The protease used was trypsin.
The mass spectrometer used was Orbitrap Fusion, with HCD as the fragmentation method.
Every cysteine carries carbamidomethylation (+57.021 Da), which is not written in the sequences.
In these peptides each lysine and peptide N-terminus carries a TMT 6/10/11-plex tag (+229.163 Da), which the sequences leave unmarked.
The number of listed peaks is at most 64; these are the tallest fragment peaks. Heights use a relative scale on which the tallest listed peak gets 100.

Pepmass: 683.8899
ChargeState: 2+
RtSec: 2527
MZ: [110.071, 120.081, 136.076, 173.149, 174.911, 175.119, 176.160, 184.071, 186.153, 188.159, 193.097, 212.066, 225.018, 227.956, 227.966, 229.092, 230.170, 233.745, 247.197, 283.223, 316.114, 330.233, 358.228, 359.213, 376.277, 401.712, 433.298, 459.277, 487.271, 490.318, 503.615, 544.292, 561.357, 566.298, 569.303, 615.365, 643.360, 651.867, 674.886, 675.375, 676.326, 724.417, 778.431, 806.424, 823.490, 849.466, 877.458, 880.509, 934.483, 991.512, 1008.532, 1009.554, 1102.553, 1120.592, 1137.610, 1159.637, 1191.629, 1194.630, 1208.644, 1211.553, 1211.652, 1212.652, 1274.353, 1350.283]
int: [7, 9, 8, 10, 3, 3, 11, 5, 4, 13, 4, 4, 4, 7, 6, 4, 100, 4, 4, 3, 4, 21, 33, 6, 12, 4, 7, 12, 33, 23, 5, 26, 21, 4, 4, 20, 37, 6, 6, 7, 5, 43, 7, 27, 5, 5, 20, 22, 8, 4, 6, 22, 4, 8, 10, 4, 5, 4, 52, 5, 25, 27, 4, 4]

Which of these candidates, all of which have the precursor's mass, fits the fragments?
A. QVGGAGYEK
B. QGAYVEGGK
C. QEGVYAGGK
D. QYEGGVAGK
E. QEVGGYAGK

Final answer: C, QEGVYAGGK.

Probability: 0.99
Annotated peaks:
230.170: intact tag
724.417: y5
643.360: b4
358.228: b1
487.271: b2
806.424: b5
544.292: b3
490.318: y3
880.509: y7
1009.554: y8
561.357: y4
330.233: a1
615.365: a4
877.458: b6
459.277: a2
376.277: y1
934.483: b7
136.076: Y immonium
675.375: precursor-17^2
433.298: y2
778.431: a5
674.886: precursor-18^2
823.490: y6
849.466: a6
991.512: b8